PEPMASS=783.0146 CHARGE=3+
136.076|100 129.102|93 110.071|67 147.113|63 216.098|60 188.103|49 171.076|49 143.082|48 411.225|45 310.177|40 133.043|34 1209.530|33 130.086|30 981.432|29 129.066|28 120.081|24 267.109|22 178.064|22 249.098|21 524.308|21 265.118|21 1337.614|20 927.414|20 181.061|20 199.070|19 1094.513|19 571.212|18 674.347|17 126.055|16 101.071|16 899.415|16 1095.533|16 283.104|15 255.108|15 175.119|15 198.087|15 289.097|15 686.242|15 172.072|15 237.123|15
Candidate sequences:
#1 NTGNYTAC(cam)QKDLC(cam)C(cam)HLTYK, 0.99
Modified residues: carbamidomethylation on C8, carbamidomethylation on C13 and carbamidomethylation on C14
Formula: C97H151N29O33S3
Calculated monoisotopic mass: 2346.0191 Da
What each peak is: immonium Q at 101.071 | immonium H at 110.071 | y_1-H2O at 129.102 | y_1-NH3 at 130.086 | immonium C(cam) at 133.043 | immonium Y at 136.076 | y_1 at 147.113 | internal-GN at 172.072 | a_2 at 188.103 | b_2-H2O at 198.087 | b_2-NH3 at 199.070 | b_2 at 216.098 | internal-YT-CO at 237.123 | b_3-H2O at 255.108 | internal-YT at 265.118 | internal-C(cam)Q at 289.097 | y_2 at 310.177 | y_3 at 411.225 | y_4 at 524.308 | internal-LC(cam)C(cam)H at 571.212 | y_14 2+ at 899.415 | y_7 at 981.432 | y_8 at 1094.513 | y_9 at 1209.530 | y_10 at 1337.614

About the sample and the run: The sample: run type: standard. How were the ions fragmented? By HCD. The sample consists of synthetic peptides.